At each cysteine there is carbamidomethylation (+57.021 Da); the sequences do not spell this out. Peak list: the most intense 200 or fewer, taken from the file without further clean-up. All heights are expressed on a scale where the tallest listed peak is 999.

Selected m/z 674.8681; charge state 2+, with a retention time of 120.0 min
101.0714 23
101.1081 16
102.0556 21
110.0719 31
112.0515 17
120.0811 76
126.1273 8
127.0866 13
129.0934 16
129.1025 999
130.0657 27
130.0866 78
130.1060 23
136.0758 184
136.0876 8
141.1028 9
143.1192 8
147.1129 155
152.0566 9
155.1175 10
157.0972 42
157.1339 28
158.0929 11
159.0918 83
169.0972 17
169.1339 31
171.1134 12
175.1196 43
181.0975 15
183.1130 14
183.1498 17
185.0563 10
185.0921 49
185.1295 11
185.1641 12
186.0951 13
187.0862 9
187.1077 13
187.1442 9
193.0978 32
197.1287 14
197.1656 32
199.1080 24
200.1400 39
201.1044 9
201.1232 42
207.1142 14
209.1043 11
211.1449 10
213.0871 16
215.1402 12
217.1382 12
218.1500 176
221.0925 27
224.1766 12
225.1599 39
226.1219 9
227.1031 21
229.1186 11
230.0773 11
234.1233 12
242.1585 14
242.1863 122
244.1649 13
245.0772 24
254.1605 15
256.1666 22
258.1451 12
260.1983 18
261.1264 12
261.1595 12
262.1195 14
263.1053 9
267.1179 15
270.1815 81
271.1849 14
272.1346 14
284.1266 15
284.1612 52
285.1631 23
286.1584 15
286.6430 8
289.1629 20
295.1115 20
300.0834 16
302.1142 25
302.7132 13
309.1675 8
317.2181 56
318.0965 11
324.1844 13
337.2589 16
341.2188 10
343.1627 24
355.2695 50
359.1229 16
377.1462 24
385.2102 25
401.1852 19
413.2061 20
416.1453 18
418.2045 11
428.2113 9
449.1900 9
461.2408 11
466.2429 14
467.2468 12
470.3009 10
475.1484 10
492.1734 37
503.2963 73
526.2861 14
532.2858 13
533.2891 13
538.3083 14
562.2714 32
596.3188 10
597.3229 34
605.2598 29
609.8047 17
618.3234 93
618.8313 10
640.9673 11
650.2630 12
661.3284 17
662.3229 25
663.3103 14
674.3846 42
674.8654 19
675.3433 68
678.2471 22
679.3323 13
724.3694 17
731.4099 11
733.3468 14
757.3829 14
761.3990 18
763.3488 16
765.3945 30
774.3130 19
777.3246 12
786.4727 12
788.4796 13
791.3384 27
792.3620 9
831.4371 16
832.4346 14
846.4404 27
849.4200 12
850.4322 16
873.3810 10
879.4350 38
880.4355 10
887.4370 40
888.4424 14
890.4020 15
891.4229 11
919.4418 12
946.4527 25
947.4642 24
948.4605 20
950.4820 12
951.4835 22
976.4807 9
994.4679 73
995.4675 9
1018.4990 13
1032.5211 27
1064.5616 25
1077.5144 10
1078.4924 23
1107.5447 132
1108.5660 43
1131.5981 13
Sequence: LKLDNFDWVAK (prob. 99%)
Mods: none
Monoisotopic mass: 1347.7187 Da
Intensity explained: 51%
Backbone bonds with an ion: 9 of 10
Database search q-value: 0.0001
Precursor neutral mass: 1347.722 Da
Order not fixed by the main ion series: L1-K2
Ion assignments: K immonium (101.1081), F immonium (120.0811), y1-H2O (129.1025), y1-NH3 (130.0866), y1-H2O iso1 (130.1060), y1 (147.1129), W immonium (159.0918), y2-H2O (200.1400), y2-NH3 (201.1232), y2 (218.1500), b2-H2O (224.1766), b2-NH3 (225.1599), b2 (242.1863), b5-NH3^2 (284.1612), y3 (317.2181), b3-H2O (337.2589), internal LDN (343.1627), b3 (355.2695), internal DNF (377.1462), internal DWV (401.1852), b4 (470.3009), internal DNFD (492.1734), y4 (503.2963), y10-NH3^2 (609.8047), y5 (618.3234), precursor^2 (674.8654), b6 (731.4099), y6 (765.3945), b7 (846.4404), y7 (879.4350), y7 iso1 (880.4355), y8 (994.4679), y8 iso1 (995.4675), b8 (1032.5211), y9 (1107.5447)

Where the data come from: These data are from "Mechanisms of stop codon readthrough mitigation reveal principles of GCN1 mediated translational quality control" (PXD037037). Species in the dataset: Caenorhabditis elegans and Homo sapiens. Protein cleavage by trypsin. Instrument used: Q Exactive HF. Fragmentation used: HCD.